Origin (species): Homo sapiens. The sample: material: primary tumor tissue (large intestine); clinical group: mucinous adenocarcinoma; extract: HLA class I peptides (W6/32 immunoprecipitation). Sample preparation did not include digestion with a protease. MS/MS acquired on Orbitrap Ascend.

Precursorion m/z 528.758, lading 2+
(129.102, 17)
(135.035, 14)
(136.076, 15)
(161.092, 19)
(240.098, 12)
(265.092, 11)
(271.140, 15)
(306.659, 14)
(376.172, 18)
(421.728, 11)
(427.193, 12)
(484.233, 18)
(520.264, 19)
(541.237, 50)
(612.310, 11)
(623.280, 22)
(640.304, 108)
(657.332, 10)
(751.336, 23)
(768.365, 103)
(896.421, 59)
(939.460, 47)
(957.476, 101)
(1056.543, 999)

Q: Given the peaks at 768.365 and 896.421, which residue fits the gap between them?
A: Gap 128.056: glutamine (Q), residue mass 128.059.

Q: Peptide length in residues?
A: Peptide length = 10 residues.

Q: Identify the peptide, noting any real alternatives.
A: SPNQNVQQAA [very high, 99%]

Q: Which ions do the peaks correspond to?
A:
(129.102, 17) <?>
(135.035, 14) <?>
(136.076, 15) <?>
(161.092, 19) <y2>
(240.098, 12) <?>
(265.092, 11) <?>
(271.140, 15) <a3>
(306.659, 14) <?>
(376.172, 18) <?>
(421.728, 11) <?>
(427.193, 12) <b4>
(484.233, 18) <?>
(520.264, 19) <?>
(541.237, 50) <b5>
(612.310, 11) <a6>
(623.280, 22) <b6-NH3>
(640.304, 108) <b6>
(657.332, 10) <?>
(751.336, 23) <b7-NH3>
(768.365, 103) <b7>
(896.421, 59) <b8>
(939.460, 47) <?>
(957.476, 101) <?>
(1056.543, 999) <?>